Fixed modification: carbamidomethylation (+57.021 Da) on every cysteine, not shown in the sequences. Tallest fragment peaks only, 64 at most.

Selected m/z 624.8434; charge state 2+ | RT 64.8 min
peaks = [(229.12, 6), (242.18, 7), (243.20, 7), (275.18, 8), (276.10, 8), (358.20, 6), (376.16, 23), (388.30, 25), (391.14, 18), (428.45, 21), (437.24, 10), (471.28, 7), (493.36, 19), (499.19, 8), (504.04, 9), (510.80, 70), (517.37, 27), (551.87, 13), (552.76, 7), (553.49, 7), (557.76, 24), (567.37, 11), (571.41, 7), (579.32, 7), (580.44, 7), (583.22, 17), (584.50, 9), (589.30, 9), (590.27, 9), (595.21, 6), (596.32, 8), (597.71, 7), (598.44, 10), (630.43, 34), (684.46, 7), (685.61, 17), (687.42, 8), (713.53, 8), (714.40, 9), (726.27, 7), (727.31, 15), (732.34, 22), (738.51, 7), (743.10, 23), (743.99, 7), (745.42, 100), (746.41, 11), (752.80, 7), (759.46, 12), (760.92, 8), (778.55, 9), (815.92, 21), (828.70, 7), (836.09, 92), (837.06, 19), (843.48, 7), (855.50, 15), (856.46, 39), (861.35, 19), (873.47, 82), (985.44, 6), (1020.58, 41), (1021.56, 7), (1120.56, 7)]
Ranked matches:
1. (fo)-SLFQDLELKK	weak
2. S(fo)LFQDLELKK	weak
Observed mass: 1247.672 Da
Annotated peaks for the leading candidate:
b2: 229.12
y2: 275.18
b3-18: 358.20
b3: 376.16
y3: 388.30
y7^2: 437.24
y8^2: 510.80
y4: 517.37
b9^2: 551.87
y9^2: 567.37
y5: 630.43
b6-18: 714.40
b6: 732.34
y6: 745.42
y6+i: 746.41
b7-18: 843.48
y7-18: 855.50
y7-17: 856.46
b7: 861.35
y7: 873.47
y8: 1020.58
y8+i: 1021.56

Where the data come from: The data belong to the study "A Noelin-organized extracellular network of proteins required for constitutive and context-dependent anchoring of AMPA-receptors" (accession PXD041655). Species in the dataset: Mus musculus and Rattus norvegicus. The sample: method: Orbitrap Elite, nanoLC-MS/MS, CID top-10, positive; genotype: wild type; treatment: affinity purification with anti-GluA1-4 antibody mix. Digested with trypsin. Fragmentation | CID. Fragment masses are of low resolution, good to about 0.5 m/z.